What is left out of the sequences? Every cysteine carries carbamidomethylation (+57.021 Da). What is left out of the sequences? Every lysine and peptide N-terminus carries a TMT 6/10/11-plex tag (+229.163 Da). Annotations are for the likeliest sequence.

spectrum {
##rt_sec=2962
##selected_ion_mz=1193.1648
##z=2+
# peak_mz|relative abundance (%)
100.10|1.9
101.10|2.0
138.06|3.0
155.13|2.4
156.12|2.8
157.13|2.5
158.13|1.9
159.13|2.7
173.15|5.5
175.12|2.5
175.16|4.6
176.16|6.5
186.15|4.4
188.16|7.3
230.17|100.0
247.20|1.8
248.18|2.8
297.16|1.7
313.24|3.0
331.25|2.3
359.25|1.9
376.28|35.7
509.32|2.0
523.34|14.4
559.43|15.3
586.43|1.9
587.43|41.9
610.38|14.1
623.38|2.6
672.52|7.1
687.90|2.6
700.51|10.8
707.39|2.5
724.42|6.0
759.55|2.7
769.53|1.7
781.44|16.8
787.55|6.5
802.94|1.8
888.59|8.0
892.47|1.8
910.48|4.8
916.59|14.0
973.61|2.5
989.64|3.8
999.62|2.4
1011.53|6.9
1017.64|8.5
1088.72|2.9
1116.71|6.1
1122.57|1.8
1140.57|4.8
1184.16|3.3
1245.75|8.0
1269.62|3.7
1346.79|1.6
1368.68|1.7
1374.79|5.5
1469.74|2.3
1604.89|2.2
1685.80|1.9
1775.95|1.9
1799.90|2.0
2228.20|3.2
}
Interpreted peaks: 230.17: cleaved tag | 359.25: y1-NH3 | 376.28: y1 | 523.34: y2 | 559.43: a1 | 587.43: b1 | 610.38: y3 | 623.38: b7 2+ | 672.52: a2 | 687.90: b8 2+ | 700.51: b2 | 707.39: y4-NH3 | 724.42: y4 | 759.55: a3 | 769.53: b3-H2O | 781.44: y5 | 787.55: b3 | 802.94: b10 2+ | 888.59: a4 | 892.47: y6-H2O | 910.48: y6 | 916.59: b4 | 989.64: a5 | 999.62: b5-H2O | 1011.53: y7 | 1017.64: b5 | 1116.71: b6 | 1122.57: y8-H2O | 1140.57: y8 | 1184.16: prec-H2O 2+ | 1245.75: b7 | 1269.62: y9 | 1346.79: a8 | 1368.68: y10 | 1374.79: b8 | 1469.74: y11 | 1604.89: b10 | 1685.80: y13 | 1775.95: b12
Leading candidate: KLSETVEETEGNSFK
Est. probability: 99%
Modifications: only the fixed ones
Molecular formula: C96[13C]12H176N21[15N]3O35
Calculated mass: 2384.3044 Da
Error: +4.5 ppm
Share of listed intensity explained: 83%
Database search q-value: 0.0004
Protein match: Titin (Ttn, A2ASS6)
Residues: 9142-9156
Neutral mass: 2384.315 Da

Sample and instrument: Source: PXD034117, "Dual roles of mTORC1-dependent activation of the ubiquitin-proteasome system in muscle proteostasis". Sampled organism(s): Mus musculus. Recorded for this sample: material: skeletal muscle. Peptides were generated by digestion with trypsin. Instrument | Q Exactive HF.